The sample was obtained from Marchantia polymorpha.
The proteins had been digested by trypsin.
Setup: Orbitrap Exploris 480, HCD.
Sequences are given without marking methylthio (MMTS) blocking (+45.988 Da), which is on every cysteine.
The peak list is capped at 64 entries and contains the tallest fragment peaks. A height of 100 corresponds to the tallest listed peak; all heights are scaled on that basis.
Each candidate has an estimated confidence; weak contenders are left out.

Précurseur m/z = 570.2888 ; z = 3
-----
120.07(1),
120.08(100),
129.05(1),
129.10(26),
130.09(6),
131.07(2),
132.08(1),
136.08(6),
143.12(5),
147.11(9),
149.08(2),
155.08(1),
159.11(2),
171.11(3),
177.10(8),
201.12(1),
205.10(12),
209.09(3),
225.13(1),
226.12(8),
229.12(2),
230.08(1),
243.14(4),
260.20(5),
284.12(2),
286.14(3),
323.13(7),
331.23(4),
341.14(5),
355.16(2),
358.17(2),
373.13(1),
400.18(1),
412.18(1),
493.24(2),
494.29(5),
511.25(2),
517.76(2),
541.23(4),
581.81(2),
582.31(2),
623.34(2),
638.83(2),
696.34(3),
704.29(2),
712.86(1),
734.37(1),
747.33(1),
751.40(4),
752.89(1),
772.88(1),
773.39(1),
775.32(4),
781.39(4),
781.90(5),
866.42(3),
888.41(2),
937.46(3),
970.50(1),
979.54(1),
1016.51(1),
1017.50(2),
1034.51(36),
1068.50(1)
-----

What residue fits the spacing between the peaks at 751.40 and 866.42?
Between the peaks lies a gap of 115.02, matching aspartate (D), for which the residue mass is 115.03.

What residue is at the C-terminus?
Lysine, i.e. K.

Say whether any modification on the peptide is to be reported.
Negative.

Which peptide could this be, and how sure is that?
FGLDNKPADQEYALK (0.99)

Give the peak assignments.
120.08 -> imm F | 129.10 -> y1-H2O | 130.09 -> y1-NH3 | 136.08 -> imm Y | 143.12 -> GL-CO internal | 147.11 -> y1 | 171.11 -> GL internal | 177.10 -> a2 | 201.12 -> LD-CO internal | 205.10 -> b2 | 229.12 -> LD internal | 230.08 -> DN internal | 243.14 -> NK internal | 260.20 -> y2 | 284.12 -> PAD internal | 286.14 -> GLD internal | 331.23 -> y3 | 358.17 -> DNK internal | 373.13 -> DQE internal | 400.18 -> GLDN internal | 412.18 -> PADQ internal | 494.29 -> y4 | 517.76 -> y9++ | 541.23 -> PADQE internal | 581.81 -> y10++ | 582.31 -> y10++ isotope | 623.34 -> y5 | 638.83 -> y11++ | 696.34 -> y12++ | 704.29 -> PADQEY internal | 734.37 -> y6-NH3 | 751.40 -> y6 | 752.89 -> y13++ | 781.39 -> y14++ | 781.90 -> y14++ isotope | 866.42 -> y7 | 937.46 -> y8 | 1016.51 -> y9-H2O | 1034.51 -> y9 | 1068.50 -> b10-H2O

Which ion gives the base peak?
The ion at m/z 120.08 is imm F, corresponding to the immonium ion of phenylalanine.

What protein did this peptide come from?
inorganic diphosphatase (AXG93_2210s1200, A0A176VZA4), residues 710 to 724.

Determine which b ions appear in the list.
b2.

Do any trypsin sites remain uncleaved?
Missed cleavages: none.